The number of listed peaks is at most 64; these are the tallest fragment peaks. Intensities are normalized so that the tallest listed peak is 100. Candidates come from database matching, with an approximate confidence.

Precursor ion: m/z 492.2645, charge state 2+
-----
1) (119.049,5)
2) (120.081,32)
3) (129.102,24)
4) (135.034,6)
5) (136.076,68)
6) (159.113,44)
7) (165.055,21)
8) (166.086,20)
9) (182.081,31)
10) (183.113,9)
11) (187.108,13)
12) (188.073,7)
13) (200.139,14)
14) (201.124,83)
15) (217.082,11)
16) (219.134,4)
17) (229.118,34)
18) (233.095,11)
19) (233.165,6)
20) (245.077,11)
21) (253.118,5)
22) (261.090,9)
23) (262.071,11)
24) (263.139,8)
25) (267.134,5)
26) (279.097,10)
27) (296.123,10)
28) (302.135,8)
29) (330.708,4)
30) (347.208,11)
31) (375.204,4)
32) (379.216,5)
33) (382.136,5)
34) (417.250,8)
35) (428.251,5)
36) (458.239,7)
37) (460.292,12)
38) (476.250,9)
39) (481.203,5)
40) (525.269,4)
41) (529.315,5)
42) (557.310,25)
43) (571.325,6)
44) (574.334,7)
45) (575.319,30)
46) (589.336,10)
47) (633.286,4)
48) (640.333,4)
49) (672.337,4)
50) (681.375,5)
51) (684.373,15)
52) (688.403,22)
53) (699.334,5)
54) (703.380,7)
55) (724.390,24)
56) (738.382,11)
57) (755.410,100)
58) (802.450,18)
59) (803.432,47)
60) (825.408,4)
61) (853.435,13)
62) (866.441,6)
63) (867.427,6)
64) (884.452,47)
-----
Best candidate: VEAKFINY (confident)
Modified residues: none
Precursor mass error: +2.1 ppm
Explained intensity: 59%
Species: Homo sapiens
Observed mass: 982.514 Da
Peaks accounted for: 182.081 y1, 296.123 y2, 684.373 y5, 755.410 y6, 884.452 y7, 229.118 b2, 428.251 b4, 575.319 b5, 688.403 b6, 802.450 b7, 279.097 y2-NH3, 738.382 y6-NH3, 866.441 y7-H2O, 867.427 y7-NH3, 557.310 b5-H2O, 201.124 a2, 200.139 internal AK, 347.208 internal AKF, 375.204 internal FIN, 460.292 internal AKFI, 476.250 internal EAKF, 120.081 Imm-F, 136.076 Imm-Y

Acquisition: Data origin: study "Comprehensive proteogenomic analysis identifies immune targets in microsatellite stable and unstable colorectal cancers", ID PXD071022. Sample organism: Homo sapiens. Protease: none. Instrument used: Orbitrap Ascend.